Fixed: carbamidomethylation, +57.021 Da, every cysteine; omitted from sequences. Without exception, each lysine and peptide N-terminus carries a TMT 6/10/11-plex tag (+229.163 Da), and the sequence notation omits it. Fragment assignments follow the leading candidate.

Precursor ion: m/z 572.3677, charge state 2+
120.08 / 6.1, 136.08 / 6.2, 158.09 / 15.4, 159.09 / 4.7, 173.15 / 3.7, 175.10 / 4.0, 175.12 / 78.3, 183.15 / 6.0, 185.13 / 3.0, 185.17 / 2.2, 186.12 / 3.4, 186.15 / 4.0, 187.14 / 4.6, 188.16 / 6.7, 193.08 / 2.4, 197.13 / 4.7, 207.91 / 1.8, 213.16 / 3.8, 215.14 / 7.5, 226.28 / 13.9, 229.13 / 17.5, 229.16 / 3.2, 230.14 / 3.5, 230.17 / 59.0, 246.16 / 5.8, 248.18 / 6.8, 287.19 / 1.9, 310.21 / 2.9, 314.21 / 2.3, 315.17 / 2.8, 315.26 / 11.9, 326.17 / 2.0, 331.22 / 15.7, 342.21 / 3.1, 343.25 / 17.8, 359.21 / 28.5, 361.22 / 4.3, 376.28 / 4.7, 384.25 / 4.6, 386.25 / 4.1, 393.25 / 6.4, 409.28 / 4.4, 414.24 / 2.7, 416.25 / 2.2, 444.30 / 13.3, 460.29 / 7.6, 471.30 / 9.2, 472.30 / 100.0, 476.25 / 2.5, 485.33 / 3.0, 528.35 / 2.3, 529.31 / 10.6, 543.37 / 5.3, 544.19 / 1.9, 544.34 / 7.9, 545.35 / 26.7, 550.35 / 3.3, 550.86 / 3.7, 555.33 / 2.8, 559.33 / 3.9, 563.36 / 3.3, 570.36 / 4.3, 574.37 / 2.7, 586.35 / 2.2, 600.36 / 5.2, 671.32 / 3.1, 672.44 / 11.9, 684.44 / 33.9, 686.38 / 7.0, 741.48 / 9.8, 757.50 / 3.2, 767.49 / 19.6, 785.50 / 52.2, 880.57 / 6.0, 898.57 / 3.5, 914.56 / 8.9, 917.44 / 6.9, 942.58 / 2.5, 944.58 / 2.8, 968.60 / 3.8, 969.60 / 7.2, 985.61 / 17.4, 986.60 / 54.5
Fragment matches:
- 175.12: y1 +R
- 246.16: y2 +A
- 460.29: y4 +TI
- 287.19: y5++ +I
- 672.44: y6 +V
- 359.21: b1 +E
- 472.30: b2 +L
- 684.44: b4 +VI
- 785.50: b5 +T
- 898.57: b6 +I
- 158.09: y1-NH3
- 229.13: y2-NH3
- 342.21: y3-NH3
- 767.49: b5-H2O
- 880.57: b6-H2O
- 331.22: a1
- 444.30: a2
- 543.37: a3
- 757.50: a5
- 563.36: p-H2O++
- 185.13: internal IA
- 185.17: internal LV-CO
- 187.14: internal IT-CO
- 197.13: internal IT-H2O
- 213.16: internal LV
- 215.14: internal IT
- 314.21: internal VIT
- 230.17: whole tag
Interpretation: ELVITIAR
Probability correct: 0.99
Next best: none found
Calculated mass: 1142.7226 Da
Precursor mass error: -1.5 ppm
Intensity explained: 59%
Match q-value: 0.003
From protein: PIH1 domain-containing protein 1 (PIH1D1, Q9NWS0)

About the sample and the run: Organism(s): Homo sapiens. Experimental condition: strain: SaOS-2; material: osteosarcoma cells; tmt mix: MST4 overexpression and empty vector control, three replicates each. Digestion of the proteins employed trypsin. Instrument = Orbitrap Fusion; fragmentation = HCD.